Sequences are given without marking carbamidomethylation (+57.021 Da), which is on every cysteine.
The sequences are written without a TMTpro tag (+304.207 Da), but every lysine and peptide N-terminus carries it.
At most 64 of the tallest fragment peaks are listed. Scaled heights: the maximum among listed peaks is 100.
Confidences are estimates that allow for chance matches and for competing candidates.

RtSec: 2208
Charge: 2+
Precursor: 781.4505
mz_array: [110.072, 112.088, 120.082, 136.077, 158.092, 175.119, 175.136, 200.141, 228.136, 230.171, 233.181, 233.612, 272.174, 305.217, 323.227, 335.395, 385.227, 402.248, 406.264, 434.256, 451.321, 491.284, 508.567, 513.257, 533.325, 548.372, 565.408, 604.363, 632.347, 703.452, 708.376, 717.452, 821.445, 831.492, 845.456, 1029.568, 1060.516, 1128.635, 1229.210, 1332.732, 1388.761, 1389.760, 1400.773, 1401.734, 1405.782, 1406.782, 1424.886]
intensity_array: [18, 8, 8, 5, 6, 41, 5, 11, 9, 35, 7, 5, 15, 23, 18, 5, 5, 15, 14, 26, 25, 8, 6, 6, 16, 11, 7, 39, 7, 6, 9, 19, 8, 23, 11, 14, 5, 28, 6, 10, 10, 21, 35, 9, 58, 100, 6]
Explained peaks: 175.119 is y(1) +R | 402.248 is y(3) +NI | 632.347 is y(5) +TE | 845.456 is y(7) +NV | 1029.568 is y(9) +AI | 1128.635 is y(10) +V | 434.256 is b(1) +E | 533.325 is b(2) +V | 604.363 is b(3) +A | 717.452 is b(4) +I | 831.492 is b(5) +N | 158.092 is y(1)-NH3 | 406.264 is a(1) | 112.088 is immonium R-NH3 | 305.217 is cleaved tag
Ranked matches:
1) EVAINVTENIR (confident, 99%)
Modified residues: only the fixed ones | Molecular formula: C61[13C]7H117N17[15N]2O22 | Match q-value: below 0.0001 | Taxon: Mus musculus

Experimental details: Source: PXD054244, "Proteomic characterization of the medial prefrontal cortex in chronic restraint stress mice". The analysed material came from Mus musculus. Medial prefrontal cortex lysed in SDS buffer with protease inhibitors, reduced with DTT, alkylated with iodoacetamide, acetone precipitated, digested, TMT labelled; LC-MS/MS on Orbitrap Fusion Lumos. Conditions of this sample: material: medial prefrontal cortex. Protein digestion was performed with trypsin. MS used: Orbitrap Fusion Lumos.